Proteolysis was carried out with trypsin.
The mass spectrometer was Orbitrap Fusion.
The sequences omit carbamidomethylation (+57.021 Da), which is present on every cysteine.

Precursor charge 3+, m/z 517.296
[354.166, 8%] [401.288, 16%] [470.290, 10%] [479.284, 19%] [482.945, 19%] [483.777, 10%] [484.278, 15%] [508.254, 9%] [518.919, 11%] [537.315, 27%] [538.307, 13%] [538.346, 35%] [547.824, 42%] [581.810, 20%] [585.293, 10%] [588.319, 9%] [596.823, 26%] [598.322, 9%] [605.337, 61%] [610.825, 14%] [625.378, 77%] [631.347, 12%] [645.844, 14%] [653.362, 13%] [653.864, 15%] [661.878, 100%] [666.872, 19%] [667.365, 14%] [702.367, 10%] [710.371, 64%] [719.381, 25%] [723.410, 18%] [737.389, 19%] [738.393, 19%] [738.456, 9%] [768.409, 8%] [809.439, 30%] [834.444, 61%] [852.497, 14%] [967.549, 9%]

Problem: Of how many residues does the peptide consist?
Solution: 13 residues.

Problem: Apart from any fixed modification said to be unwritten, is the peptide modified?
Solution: None.

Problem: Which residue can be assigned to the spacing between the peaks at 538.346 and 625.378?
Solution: A residue mass of 87.032, that of serine (S), matches the observed gap of 87.032.

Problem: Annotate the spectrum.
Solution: y_3 at 401.288, y_4 at 538.346, y_5 at 625.378, y_6 at 738.456, y_7 at 852.497, y_8++ at 483.777, y_9++ at 547.824, y_10++ at 605.337, y_11++ at 661.878, y_12+++ at 479.284, y_10-NH3++ at 596.823, y_11-NH3++ at 653.362, y_11-NH3++ isotope at 653.864

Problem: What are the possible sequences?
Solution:
  NLIDKNNISHLIR (very high)